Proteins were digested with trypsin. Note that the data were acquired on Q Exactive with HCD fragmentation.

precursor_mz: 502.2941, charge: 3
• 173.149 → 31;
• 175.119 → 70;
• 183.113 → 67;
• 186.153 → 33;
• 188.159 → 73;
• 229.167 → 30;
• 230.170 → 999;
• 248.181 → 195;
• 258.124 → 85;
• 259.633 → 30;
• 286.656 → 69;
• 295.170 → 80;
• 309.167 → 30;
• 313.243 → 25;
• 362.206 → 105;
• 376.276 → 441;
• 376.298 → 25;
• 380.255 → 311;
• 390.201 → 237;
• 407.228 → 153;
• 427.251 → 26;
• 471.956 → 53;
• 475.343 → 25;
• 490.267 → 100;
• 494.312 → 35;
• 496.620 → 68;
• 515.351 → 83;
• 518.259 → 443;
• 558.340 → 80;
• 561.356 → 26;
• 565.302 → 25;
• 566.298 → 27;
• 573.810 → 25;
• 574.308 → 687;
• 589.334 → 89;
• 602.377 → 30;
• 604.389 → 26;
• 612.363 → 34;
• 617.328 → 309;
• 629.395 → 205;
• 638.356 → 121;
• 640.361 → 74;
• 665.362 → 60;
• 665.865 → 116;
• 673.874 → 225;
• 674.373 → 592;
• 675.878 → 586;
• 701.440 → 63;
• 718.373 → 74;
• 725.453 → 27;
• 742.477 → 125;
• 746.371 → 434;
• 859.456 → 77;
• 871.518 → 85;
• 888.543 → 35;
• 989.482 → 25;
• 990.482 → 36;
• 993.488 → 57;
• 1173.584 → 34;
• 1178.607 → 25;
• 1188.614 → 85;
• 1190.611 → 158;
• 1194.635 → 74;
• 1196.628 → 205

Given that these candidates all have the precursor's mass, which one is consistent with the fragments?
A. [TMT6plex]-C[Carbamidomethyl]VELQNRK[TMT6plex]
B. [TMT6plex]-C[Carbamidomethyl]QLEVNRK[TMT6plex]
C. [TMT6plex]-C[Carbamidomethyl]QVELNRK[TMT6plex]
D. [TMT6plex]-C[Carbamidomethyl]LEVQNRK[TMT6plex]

Option C. Per candidate, the matched b and y ions number 5 for A, 7 for B, 11 for C and 5 for D.

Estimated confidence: high
Ions assigned: 376.276 -> y1, 380.255 -> y4²⁺, 888.543 -> y5, 494.312 -> y6²⁺, 558.340 -> y7²⁺, 390.201 -> b1, 518.259 -> b2, 617.328 -> b3, 746.371 -> b4, 859.456 -> b5, 565.302 -> b7²⁺, 515.351 -> y2-NH3, 629.395 -> y3-NH3, 742.477 -> y4-NH3, 871.518 -> y5-NH3, 362.206 -> a1, 490.267 -> a2, 589.334 -> a3, 718.373 -> a4, 496.620 -> prec-NH3³⁺, 230.170 -> intact tag